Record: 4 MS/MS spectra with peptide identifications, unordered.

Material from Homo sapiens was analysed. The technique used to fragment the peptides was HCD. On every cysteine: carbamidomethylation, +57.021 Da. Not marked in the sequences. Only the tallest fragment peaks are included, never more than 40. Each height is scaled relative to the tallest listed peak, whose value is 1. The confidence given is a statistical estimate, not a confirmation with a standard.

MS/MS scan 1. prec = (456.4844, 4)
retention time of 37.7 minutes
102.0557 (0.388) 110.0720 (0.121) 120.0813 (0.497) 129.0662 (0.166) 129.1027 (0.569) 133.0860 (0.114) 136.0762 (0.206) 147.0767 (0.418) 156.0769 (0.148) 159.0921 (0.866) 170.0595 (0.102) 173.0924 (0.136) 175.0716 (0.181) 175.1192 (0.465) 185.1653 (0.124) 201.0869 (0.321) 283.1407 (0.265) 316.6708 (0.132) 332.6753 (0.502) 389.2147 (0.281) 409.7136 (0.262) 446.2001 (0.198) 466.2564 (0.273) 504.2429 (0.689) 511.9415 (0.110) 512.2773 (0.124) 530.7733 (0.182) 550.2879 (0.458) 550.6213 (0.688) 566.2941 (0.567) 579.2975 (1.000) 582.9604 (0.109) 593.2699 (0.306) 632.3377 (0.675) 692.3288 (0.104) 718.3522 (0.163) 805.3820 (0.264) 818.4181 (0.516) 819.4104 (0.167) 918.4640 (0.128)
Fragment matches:
175.1192	y1 +R
389.2147	y3 +VD
504.2429	y4 +D
632.3377	y5 +K
316.6708	y5^2+
818.4181	y6 +W
409.7136	y6^2+
466.2564	y7^2+ +L
530.7733	y8^2+ +E
566.2941	y9^2+ +A
511.9415	y12^3+ +RFV
550.2879	y13^3+ +D
579.2975	y14^3+ +S
175.0716	b2 +SS
446.2001	b4 +DR
593.2699	b5 +F
147.0767	a2
173.0924	AE-CO internal
201.0869	AE internal
102.0557	Imm-E
120.0813	Imm-F
159.0921	Imm-W
512.2773	y12^3+ iso1
550.6213	y13^3+ iso1
Peptide: SSDRFVAELWKDVDR (confidence 99%)
Formula: C80H123N23O26; Monoisotopic mass: 1821.9010 Da; Matched intensity: 75%; Protein match: Myosin-10 (MYH10, P35580); Protein positions: 610-624

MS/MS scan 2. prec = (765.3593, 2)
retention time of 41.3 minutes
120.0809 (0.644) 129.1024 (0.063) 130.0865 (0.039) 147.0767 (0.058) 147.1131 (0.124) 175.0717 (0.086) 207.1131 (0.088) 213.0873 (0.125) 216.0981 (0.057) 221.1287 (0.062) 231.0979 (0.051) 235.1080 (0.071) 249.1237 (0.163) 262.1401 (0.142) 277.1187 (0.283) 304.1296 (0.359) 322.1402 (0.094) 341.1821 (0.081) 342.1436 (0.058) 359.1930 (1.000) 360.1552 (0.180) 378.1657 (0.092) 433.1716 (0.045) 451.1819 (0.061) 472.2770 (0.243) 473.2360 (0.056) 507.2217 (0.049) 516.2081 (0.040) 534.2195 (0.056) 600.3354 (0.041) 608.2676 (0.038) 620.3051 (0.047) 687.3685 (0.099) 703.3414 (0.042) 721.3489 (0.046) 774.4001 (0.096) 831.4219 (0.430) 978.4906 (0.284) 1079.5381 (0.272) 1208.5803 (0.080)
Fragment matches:
147.1131	y1 +K
262.1401	y2 +D
359.1930	y3 +P
472.2770	y4 +L
600.3354	y5 +Q
687.3685	y6 +S
774.4001	y7 +S
831.4219	y8 +G
978.4906	y9 +F
1079.5381	y10 +T
1208.5803	y11 +E
175.0717	b2 +SS
322.1402	b3 +F
451.1819	b4 +E
129.1024	y1-H2O
130.0865	y1-NH3
341.1821	y3-H2O
304.1296	b3-H2O
433.1716	b4-H2O
534.2195	b5-H2O
147.0767	a2
207.1131	SF-CO internal
213.0873	PD internal
216.0981	SQ internal
221.1287	TF-CO internal
231.0979	ET internal
235.1080	SF internal
249.1237	TF internal
277.1187	FE internal
360.1552	FET-H2O internal
378.1657	FET internal
120.0809	Imm-F
Peptide: SSFETFGSSQLPDK (confidence 99%)
Formula: C67H100N16O25; Monoisotopic mass: 1528.7046 Da; Matched intensity: 94%; Protein match: Pro-interleukin-16 (IL16, Q14005); Protein positions: 844-857

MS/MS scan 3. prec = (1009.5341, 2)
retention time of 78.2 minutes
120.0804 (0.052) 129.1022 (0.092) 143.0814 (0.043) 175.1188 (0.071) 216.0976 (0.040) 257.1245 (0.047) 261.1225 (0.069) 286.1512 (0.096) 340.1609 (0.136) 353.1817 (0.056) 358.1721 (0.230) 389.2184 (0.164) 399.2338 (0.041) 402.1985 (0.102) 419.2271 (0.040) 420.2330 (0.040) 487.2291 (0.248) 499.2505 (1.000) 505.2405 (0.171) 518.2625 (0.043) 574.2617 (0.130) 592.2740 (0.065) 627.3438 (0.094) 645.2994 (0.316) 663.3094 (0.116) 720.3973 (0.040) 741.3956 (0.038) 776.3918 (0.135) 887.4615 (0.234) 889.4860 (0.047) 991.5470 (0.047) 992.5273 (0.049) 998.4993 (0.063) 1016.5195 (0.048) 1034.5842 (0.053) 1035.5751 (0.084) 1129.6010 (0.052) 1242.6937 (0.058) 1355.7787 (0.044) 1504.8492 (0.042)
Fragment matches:
402.1985	y4
499.2505	y5 +P
627.3438	y6 +K
887.4615	y8 +PY
1129.6010	y10 +LE
143.0814	b1 +[Carbamyl]-V
257.1245	b2 +N
358.1721	b3 +T
505.2405	b4 +F
592.2740	b5 +S
663.3094	b6 +A
776.3918	b7 +L
889.4860	b8 +L
998.4993	y9-H2O
340.1609	b3-H2O
487.2291	b4-H2O
574.2617	b5-H2O
645.2994	b6-H2O
216.0976	NT internal
261.1225	PY internal
353.1817	PPSA internal
389.2184	PYK internal
419.2271	FSAL internal
518.2625	EPYK internal
120.0804	Imm-F
Peptide: [Carbamyl]-VNTFSALLLEPYKPPSAQ (confidence 99%)
Formula: C93H144N22O28; Monoisotopic mass: 2017.0520 Da; Matched intensity: 81%; Protein match: ATPase GET3 (GET3, O43681); Protein positions: 331-348

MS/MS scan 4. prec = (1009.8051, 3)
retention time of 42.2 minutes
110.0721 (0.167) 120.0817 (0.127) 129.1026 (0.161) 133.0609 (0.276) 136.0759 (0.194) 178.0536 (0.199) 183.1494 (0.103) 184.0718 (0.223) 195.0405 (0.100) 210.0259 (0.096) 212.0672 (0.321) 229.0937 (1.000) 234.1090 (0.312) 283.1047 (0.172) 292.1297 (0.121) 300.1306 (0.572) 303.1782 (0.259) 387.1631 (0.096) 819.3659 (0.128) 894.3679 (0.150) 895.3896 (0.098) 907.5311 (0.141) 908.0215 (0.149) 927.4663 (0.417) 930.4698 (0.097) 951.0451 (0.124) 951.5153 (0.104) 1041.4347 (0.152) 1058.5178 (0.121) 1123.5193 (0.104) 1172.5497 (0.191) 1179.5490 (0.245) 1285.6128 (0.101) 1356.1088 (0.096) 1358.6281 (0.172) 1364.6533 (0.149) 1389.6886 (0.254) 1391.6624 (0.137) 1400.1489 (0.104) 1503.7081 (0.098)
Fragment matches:
133.0609	y1 +N
234.1090	y2 +T
819.3659	y7
1179.5490	y11
1389.6886	y13 +PL
1364.6533	y25^2+
1400.1489	y26^2+ +A
229.0937	b2 +NN
300.1306	b3 +A
387.1631	b4 +S
1391.6624	y26-NH3^2+
212.0672	b2-NH3
283.1047	b3-NH3
110.0721	Imm-H
120.0817	Imm-F
136.0759	Imm-Y
Peptide: NNASTDYDLSDKSINPLGGFVHYGEVTN (confidence 90%)
Formula: C131H195N35O48; Monoisotopic mass: 3026.3894 Da; Matched intensity: 54%; Protein match: Large ribosomal subunit protein uL3 (RPL3, P39023); Protein positions: 301-328